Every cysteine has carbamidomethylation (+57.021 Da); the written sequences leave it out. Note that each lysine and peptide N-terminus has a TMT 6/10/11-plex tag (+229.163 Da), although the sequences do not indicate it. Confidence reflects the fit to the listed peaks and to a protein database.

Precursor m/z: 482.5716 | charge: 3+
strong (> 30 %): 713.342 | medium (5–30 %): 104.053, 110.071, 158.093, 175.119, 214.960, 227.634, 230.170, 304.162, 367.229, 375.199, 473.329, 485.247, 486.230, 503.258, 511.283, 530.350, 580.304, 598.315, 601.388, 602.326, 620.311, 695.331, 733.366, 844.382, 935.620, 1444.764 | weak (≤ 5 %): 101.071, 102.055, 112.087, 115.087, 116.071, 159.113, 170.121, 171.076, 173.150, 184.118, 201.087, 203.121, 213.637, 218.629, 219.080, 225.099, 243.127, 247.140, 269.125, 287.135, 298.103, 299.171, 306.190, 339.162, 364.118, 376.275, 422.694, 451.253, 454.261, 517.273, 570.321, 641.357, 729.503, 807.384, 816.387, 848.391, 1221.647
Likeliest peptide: HSGSDMVQAER
How sure: 99%
Modified residues: only the fixed ones
Chemical formula: C55[13C]4H97N18[15N]O21S
Intensity explained: 77%
Bond coverage: 10 of 10
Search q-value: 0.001
Protein match: Complement C3 (C3, P01024)
Cleavage: one end was not made by the enzyme
Order taken from the database: none
Explained peaks:
- 101.071: immonium Q
- 102.055: immonium E
- 104.053: immonium M
- 110.071: immonium H
- 112.087: immonium R-NH3
- 158.093: y1-NH3
- 175.119: y1
- 184.118: b1++
- 201.087: internal AE
- 218.629: b2-H2O++
- 227.634: b2++
- 230.170: tag ion
- 243.127: y4-H2O++
- 247.140: b3-H2O++
- 287.135: y2-NH3
- 299.171: internal VQA
- 304.162: y2
- 367.229: b1
- 375.199: y3
- 422.694: b6++
- 454.261: b2
- 485.247: y4-H2O
- 486.230: y4-NH3
- 503.258: y4
- 511.283: b3
- 570.321: a4
- 580.304: b4-H2O
- 598.315: b4
- 602.326: y5
- 695.331: b5-H2O
- 713.342: b5
- 733.366: y6
- 816.387: a6
- 844.382: b6
- 848.391: y7

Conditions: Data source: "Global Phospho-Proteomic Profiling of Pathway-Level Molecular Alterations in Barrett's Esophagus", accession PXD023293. The biological material was derived from Homo sapiens. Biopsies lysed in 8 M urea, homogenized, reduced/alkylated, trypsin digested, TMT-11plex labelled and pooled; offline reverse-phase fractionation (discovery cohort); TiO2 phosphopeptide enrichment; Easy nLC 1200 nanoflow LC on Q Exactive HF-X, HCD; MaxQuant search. Experimental condition: material: esophageal biopsy; multiplexed: Barrett's esophagus, paired adjacent normal and non-Barrett's control biopsies. The protease here was trypsin. These spectra were measured on Q Exactive HF-X. Note that fragments of known charge are reported as if singly charged.